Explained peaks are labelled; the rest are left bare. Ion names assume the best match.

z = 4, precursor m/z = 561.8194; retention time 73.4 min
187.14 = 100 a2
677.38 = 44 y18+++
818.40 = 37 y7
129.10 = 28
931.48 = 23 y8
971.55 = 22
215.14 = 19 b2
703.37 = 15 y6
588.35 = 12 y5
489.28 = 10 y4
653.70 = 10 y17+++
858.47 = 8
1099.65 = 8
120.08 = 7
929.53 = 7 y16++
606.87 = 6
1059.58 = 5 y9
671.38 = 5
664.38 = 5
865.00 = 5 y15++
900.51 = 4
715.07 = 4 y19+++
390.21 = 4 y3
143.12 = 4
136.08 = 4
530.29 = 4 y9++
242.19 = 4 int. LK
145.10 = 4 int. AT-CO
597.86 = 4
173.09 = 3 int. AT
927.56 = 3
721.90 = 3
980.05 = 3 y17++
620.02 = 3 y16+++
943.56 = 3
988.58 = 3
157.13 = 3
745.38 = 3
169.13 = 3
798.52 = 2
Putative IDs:
* TLATETVRSILKIDDVVNTR (high)
Chemical formula: C96H170N28O33
Calculated monoisotopic mass: 2243.2485 Da
Precursor error: -0.0 ppm
Bond coverage: 12 of 19
From protein: T-complex protein 1 subunit delta (CCT4, P50991)
Residues: 520-539
Organism: Homo sapiens
Residues the ladder does not order: T6-L11, N18-R20

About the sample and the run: Organisms in this study: Escherichia coli and Homo sapiens. Experimental condition: strain: A549; material: cells. Which protease was used? None; the peptides were measured undigested. Recorded with HCD fragmentation (instrument: Orbitrap Exploris 480).